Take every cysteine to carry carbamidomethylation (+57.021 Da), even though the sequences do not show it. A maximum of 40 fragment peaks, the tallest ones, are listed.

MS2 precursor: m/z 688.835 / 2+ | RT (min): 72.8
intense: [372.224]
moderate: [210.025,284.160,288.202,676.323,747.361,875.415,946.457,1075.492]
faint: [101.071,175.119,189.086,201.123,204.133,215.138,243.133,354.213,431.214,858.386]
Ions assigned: y1 +R (175.119) | y2 +L (288.202) | y6 (676.323) | y7 +A (747.361) | y8 +Q (875.415) | y9 +A (946.457) | y10 +E (1075.492) | b2 +ST (189.086) | b4 +IE (431.214) | y8-17 (858.386) | b3-18 (284.160) | int(TI) (215.138) | int(IE) (243.133) | immonium Q (101.071)
First choice: STIEAQAGSEDLR
Estimated confidence: 50%
Lower-ranked matches: STLEAQAGSEDLR (confidence 50%)

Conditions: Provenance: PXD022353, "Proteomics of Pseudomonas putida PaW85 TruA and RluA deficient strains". Sample species: Pseudomonas putida KT2440. Sample details: strain: PaW85 (KT2440 isogenic); material: whole cells; genotype: wild type; medium: M9 glucose + casamino acids; time: mid-log phase. enzyme=trypsin. The experiment used LTQ Orbitrap XL as its mass spectrometer.